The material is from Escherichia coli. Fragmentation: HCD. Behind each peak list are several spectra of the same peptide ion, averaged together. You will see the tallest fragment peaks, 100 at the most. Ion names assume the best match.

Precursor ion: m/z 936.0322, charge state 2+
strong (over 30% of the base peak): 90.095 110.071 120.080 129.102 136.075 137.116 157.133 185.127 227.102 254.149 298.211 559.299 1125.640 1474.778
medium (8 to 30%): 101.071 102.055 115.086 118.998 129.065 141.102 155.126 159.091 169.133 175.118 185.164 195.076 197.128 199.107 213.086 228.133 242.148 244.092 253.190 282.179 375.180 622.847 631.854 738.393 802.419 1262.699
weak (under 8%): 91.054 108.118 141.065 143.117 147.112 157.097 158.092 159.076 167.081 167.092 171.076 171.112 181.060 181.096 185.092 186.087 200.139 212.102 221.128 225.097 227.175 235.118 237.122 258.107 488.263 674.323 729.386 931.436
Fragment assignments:
- y1, 175.12
- y3, 375.18
- y4, 488.26
- y5, 559.30
- y6, 674.32
- y7, 802.42
- y10, 1125.64
- y11, 1262.70
- y11^2, 631.85
- y13, 1474.78
- b2, 185.13
- b3, 298.21
- y1-NH3, 158.09
- y11-H2O^2, 622.85
- y13-NH3^2, 729.39
- a2, 157.13
- internal-AIP, 282.18
- Imm-H, 110.07
Candidates:
* LAIVPDHPLLKDAIPCR [99%]
Calculated mass: 1870.0499 Da; Protein match: Exoribonuclease 2 (rnb, P30850); Organism: Escherichia coli; Order taken from the database: L1-A2, P5-D6, P8-L10, P15-C16